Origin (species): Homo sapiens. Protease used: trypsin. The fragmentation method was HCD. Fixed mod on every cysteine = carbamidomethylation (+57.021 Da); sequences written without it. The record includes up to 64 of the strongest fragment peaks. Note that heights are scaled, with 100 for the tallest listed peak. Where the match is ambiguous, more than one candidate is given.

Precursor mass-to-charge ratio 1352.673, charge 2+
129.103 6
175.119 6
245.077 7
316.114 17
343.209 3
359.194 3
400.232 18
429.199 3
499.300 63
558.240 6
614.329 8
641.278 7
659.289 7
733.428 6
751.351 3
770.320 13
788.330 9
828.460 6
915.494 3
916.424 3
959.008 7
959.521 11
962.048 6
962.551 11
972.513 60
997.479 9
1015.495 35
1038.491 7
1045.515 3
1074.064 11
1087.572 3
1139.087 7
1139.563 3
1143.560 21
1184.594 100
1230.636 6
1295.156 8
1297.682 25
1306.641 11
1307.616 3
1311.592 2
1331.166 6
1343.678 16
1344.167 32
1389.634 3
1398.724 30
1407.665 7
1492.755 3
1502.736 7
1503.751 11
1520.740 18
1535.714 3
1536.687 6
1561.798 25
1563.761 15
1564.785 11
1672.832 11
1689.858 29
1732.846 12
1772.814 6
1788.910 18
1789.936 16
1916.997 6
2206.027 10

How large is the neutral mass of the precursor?
The expression (m/z − 1.00728) × 2 evaluates to 2703.331 Da.

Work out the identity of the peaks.
  175.119 y1
  245.077 b2
  316.114 b3
  343.209 y3
  359.194 TEK internal
  400.232 y4
  429.199 b4
  499.300 y5
  558.240 b5
  614.329 y6
  641.278 b6-H2O
  659.289 b6
  770.320 b7-H2O
  788.330 b7
  828.460 y8
  915.494 y9
  916.424 b8
  959.008 y18^2
  972.513 y10
  997.479 b9-H2O
  1015.495 b9
  1074.064 y20^2
  1143.560 b10
  1184.594 y12
  1230.636 y23^2
  1295.156 y24^2
  1297.682 y13
  1343.678 precursor-H2O^2
  1344.167 precursor-NH3^2
  1389.634 b12-H2O
  1398.724 y14
  1407.665 b12
  1492.755 a13
  1502.736 b13-H2O
  1503.751 b13-H2O isotope
  1520.740 b13
  1561.798 y15
  1672.832 y16-NH3
  1689.858 y16
  1732.846 b15
  1772.814 b16-NH3
  1788.910 y17
  1916.997 y18
  2206.027 b20

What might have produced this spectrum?
1) DEALETEKVQYTLPDGSTLDVGPAR	99%

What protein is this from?
Beta-centractin (ACTR1B, P42025), residues 231 to 255.

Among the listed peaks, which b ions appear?
b2, b3, b4, b5, b6, b7, b8, b9, b10, b12, b13, b15 and b20.

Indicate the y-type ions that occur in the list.
y1, y3, y4, y5, y6, y8, y9, y10, y12, y13, y14, y15, y16, y17, y18, y20, y23 and y24.